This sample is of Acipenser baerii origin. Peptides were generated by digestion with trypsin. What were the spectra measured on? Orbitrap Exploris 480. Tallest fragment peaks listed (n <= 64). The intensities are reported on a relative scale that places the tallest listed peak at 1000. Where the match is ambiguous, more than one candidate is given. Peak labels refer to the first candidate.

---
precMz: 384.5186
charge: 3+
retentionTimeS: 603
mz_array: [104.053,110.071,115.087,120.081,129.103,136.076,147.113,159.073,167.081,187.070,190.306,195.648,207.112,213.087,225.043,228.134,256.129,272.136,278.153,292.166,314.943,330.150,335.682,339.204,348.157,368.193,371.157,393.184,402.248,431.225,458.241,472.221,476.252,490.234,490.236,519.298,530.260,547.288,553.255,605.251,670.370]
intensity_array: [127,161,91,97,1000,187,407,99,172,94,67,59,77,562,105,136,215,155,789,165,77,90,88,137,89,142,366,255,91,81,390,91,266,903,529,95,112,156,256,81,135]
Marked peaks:
* 104.053 = imm M
* 129.103 = y_1-H2O
* 136.076 = imm Y
* 147.113 = y_1
* 187.070 = AD internal
* 213.087 = DP internal
* 256.129 = PSA internal
* 278.153 = y_2
* 292.166 = b_2
* 348.157 = YPS internal
* 371.157 = PSAD internal
* 393.184 = y_3
* 458.241 = b_4-H2O
* 472.221 = y_4-H2O
* 476.252 = b_4
* 490.234 = y_4
* 530.260 = b_5-NH3
* 547.288 = b_5
Ranking:
1. KYPSADPN(deam)MK, 99%
Mass error: +1.0 ppm | Backbone bonds with an ion: 7 of 9 | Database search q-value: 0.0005 | Order not shown by the fragments: K1-Y2, P3-S4